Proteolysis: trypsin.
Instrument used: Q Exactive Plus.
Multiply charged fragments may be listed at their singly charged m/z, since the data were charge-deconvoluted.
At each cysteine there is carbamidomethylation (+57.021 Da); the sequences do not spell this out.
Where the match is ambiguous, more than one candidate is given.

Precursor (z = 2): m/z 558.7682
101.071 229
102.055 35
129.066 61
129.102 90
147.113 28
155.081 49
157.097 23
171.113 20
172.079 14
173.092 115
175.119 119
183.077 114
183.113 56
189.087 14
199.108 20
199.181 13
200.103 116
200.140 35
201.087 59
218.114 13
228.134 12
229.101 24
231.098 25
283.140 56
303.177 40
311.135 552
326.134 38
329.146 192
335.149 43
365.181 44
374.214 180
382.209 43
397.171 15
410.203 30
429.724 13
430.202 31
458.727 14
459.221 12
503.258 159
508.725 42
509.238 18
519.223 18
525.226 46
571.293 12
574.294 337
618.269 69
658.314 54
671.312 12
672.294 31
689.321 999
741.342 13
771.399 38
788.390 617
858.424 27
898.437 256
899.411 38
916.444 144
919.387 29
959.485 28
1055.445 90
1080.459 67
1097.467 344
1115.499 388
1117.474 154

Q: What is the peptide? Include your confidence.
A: EAQVDAEAQR, firm, 99%

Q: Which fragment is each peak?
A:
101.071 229 imm. Q
102.055 35 a1
129.066 61 none
129.102 90 none
147.113 28 none
155.081 49 none
157.097 23 none
171.113 20 none
172.079 14 none
173.092 115 a2
175.119 119 y1
183.077 114 b2-H2O
183.113 56 none
189.087 14 none
199.108 20 none
199.181 13 none
200.103 116 int AQ
200.140 35 int QV-CO
201.087 59 b2
218.114 13 none
228.134 12 int QV
229.101 24 none
231.098 25 none
283.140 56 none
303.177 40 y2
311.135 552 b3-H2O
326.134 38 none
329.146 192 b3
335.149 43 none
365.181 44 none
374.214 180 y3
382.209 43 none
397.171 15 none
410.203 30 b4-H2O
429.724 13 none
430.202 31 none
458.727 14 y8²⁺
459.221 12 none
503.258 159 y4
508.725 42 none
509.238 18 none
519.223 18 none
525.226 46 b5-H2O
571.293 12 none
574.294 337 y5
618.269 69 none
658.314 54 none
671.312 12 y6-H2O
672.294 31 y6-NH3
689.321 999 y6
741.342 13 none
771.399 38 none
788.390 617 y7
858.424 27 none
898.437 256 y8-H2O
899.411 38 none
916.444 144 y8
919.387 29 none
959.485 28 none
1055.445 90 none
1080.459 67 none
1097.467 344 none
1115.499 388 none
1117.474 154 none

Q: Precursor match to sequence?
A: The calculated value is m/z 558.7676, and the resulting error is +1.0 ppm.

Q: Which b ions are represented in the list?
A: b2 and b3.

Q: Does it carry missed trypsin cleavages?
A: Zero missed sites.